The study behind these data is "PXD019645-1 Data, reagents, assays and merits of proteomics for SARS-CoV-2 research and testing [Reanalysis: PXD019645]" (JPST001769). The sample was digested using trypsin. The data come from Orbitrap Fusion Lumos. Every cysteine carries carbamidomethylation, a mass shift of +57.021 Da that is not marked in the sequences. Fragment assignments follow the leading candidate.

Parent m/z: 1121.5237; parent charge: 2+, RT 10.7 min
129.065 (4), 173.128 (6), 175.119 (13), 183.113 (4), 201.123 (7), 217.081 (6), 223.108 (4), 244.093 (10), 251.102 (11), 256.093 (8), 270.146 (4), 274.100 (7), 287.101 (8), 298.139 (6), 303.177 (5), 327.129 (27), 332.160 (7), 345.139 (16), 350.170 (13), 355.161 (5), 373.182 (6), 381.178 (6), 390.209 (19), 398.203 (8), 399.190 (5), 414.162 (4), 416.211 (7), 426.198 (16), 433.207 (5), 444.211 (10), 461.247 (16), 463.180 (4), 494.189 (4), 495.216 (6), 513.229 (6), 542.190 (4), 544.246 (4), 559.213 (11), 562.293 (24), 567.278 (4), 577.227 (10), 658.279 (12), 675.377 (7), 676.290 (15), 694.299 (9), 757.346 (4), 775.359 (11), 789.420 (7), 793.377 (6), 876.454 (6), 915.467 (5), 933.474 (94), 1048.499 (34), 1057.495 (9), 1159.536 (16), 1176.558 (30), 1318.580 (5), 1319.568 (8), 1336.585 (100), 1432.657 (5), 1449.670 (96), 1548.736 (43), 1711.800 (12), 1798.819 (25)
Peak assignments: 129.065 is b2, 173.128 is int. TV-CO, 175.119 is y1, 183.113 is int. TV-H2O, 201.123 is int. TV, 217.081 is int. DT, 223.108 is int. SY-CO, 244.093 is b3, 251.102 is int. SY, 256.093 is int. GDT-H2O, 274.100 is int. GDT, 303.177 is y2, 327.129 is b4-H2O, 332.160 is int. VSY-H2O, 345.139 is b4, 350.170 is int. VSY, 373.182 is y3-NH3, 390.209 is y3, 416.211 is a5, 426.198 is b5-H2O, 444.211 is b5, 461.247 is y4, 513.229 is b6-H2O, 562.293 is y5, 675.377 is y6, 676.290 is b7-H2O, 694.299 is b7, 775.359 is b8-H2O, 789.420 is y7, 793.377 is b8, 876.454 is y8, 915.467 is y9-H2O, 933.474 is y9, 1048.499 is y10, 1057.495 is y19^2, 1159.536 is y11-NH3, 1176.558 is y11, 1318.580 is y12-H2O, 1319.568 is y12-NH3, 1336.585 is y12, 1432.657 is y13-NH3, 1449.670 is y13, 1548.736 is y14, 1711.800 is y15, 1798.819 is y16
Shortlist:
1) AGDTVSYVICQDGSNLTASQR (confidence 99%)
Formula: C91H148N28O36S
Precursor error: -0.1 ppm
Matched intensity: 88%
Neutral mass: 2241.033 Da
Residues the ladder does not order: A1-G2